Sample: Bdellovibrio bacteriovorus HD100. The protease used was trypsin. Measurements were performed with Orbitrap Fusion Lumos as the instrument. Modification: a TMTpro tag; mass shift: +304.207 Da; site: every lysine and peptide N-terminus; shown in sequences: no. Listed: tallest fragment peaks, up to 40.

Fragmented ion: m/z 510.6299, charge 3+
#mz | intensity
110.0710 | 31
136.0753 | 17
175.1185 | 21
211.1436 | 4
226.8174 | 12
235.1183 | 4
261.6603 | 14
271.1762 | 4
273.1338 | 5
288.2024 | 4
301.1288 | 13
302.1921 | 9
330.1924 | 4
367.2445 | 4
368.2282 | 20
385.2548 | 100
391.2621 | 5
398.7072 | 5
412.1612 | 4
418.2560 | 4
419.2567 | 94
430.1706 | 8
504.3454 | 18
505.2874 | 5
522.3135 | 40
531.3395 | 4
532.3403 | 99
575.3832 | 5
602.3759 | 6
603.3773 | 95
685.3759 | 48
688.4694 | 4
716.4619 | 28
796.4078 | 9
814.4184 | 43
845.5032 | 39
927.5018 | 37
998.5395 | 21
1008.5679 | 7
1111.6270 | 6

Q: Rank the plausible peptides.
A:
* NIALEYHPLR, 99%

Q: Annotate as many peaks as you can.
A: 175.1185 y1; 288.2024 y2; 385.2548 y3; 522.3135 y4; 261.6603 y4++; 685.3759 y5; 814.4184 y6; 927.5018 y7; 998.5395 y8; 1111.6270 y9; 419.2567 b1; 532.3403 b2; 603.3773 b3; 716.4619 b4; 845.5032 b5; 1008.5679 b6; 271.1762 y2-NH3; 367.2445 y3-H2O; 368.2282 y3-NH3; 505.2874 y4-NH3; 796.4078 y6-H2O; 398.7072 y6-H2O++; 391.2621 a1; 504.3454 a2; 575.3832 a3; 688.4694 a4; 211.1436 PL internal; 235.1183 HP internal; 273.1338 YH-CO internal; 301.1288 YH internal; 412.1612 EYH-H2O internal; 430.1706 EYH internal; 110.0710 immonium H; 136.0753 immonium Y

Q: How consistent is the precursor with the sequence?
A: Calc. m/z 510.6302, error -0.5 ppm.

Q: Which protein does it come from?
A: histidine kinase (AZI86_15500, A0A150WHQ6), residues 254 to 263 (not unique: other genes encoding it, 3).

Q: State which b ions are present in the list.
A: b1, b2, b3, b4, b5 and b6.